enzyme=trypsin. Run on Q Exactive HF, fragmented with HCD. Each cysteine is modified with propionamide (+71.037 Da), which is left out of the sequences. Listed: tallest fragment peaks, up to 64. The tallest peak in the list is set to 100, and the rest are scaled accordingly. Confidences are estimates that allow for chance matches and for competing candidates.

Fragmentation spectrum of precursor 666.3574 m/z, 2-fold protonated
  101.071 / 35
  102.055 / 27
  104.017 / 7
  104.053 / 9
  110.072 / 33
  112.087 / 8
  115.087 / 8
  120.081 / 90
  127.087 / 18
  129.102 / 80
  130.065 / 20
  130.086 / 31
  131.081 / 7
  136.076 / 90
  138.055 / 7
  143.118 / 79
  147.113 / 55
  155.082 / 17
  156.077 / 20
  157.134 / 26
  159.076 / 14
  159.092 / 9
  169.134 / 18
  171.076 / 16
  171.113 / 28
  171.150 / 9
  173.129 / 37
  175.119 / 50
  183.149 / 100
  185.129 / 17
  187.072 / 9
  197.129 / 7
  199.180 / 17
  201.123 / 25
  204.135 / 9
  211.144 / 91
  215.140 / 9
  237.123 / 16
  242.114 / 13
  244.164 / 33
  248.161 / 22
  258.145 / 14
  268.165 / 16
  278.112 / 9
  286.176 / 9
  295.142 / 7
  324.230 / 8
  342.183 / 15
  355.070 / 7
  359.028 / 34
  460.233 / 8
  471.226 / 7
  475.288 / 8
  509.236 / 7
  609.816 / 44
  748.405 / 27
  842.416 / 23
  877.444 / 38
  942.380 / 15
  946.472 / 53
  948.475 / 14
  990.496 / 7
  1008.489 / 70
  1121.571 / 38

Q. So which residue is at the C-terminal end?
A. K (lysine).

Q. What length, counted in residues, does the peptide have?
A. Peptide length = 11 residues.

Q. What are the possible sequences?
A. LPLMECVQVTK, probability 99%

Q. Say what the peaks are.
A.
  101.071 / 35 immonium Q
  102.055 / 27 immonium E
  104.017 / 7 ?
  104.053 / 9 immonium M
  110.072 / 33 ?
  112.087 / 8 ?
  115.087 / 8 ?
  120.081 / 90 ?
  127.087 / 18 ?
  129.102 / 80 y1-H2O
  130.065 / 20 ?
  130.086 / 31 y1-NH3
  131.081 / 7 ?
  136.076 / 90 ?
  138.055 / 7 ?
  143.118 / 79 ?
  147.113 / 55 y1
  155.082 / 17 ?
  156.077 / 20 ?
  157.134 / 26 ?
  159.076 / 14 ?
  159.092 / 9 ?
  169.134 / 18 ?
  171.076 / 16 ?
  171.113 / 28 ?
  171.150 / 9 ?
  173.129 / 37 ?
  175.119 / 50 ?
  183.149 / 100 a2
  185.129 / 17 ?
  187.072 / 9 ?
  197.129 / 7 ?
  199.180 / 17 ?
  201.123 / 25 ?
  204.135 / 9 ?
  211.144 / 91 b2
  215.140 / 9 ?
  237.123 / 16 ?
  242.114 / 13 ?
  244.164 / 33 ?
  248.161 / 22 y2
  258.145 / 14 ?
  268.165 / 16 ?
  278.112 / 9 ?
  286.176 / 9 ?
  295.142 / 7 ?
  324.230 / 8 b3
  342.183 / 15 internal PLM
  355.070 / 7 ?
  359.028 / 34 ?
  460.233 / 8 ?
  471.226 / 7 internal PLME
  475.288 / 8 y4
  509.236 / 7 ?
  609.816 / 44 y10++
  748.405 / 27 y6
  842.416 / 23 ?
  877.444 / 38 y7
  942.380 / 15 ?
  946.472 / 53 ?
  948.475 / 14 ?
  990.496 / 7 ?
  1008.489 / 70 y8
  1121.571 / 38 y9

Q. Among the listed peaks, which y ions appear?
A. y1, y2, y4, y6, y7, y8, y9 and y10.